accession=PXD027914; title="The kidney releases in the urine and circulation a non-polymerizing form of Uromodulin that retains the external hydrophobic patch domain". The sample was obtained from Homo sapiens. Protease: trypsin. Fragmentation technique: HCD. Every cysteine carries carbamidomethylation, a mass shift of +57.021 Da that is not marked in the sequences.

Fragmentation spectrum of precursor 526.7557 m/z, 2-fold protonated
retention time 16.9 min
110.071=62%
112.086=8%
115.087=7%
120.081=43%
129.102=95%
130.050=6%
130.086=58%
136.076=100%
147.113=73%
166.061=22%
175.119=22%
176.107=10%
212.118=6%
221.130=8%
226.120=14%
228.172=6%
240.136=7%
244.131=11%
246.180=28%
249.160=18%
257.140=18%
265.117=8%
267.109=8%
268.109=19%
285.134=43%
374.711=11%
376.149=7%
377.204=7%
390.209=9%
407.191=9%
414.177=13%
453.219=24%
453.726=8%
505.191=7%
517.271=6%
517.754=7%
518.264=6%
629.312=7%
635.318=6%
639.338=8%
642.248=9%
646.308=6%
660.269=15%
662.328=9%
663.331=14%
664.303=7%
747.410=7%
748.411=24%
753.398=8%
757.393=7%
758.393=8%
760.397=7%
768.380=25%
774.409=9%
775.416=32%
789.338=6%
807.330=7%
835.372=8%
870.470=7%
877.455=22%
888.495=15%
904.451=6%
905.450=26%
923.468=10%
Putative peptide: FHEYTEVK
Match probability: 0.98
Lower-ranked matches: -
Modifications: none | Molecular formula: C49H69N11O15 | Calculated mass: 1051.4975 Da | Error: -0.6 ppm | Intensity explained: 59% | From protein: Aldehyde dehydrogenase 1A1 (ALDH1A1, P00352) | Location: 483-490 | Taxon: Homo sapiens | Precursor neutral mass: 1051.497 Da | Stretches of unproven order: Y4-E6
Fragment matches: 136.076 is immonium Y, 129.102 is y1-H2O+, 147.113 is y1+, 110.071 is immonium H, 130.086 is y1-NH3+, 120.081 is immonium F, 285.134 is b2+, 246.180 is y2+, 905.450 is y7+, 768.380 is y6+, 453.219 is y7++, 257.140 is a2+, 660.269 is b5-H2O+, 414.177 is b3+, 265.117 is int(YT), 267.109 is int(HE), 639.338 is y5+, 807.330 is b6+, 517.754 is prec-H2O++, 228.172 is y2-H2O+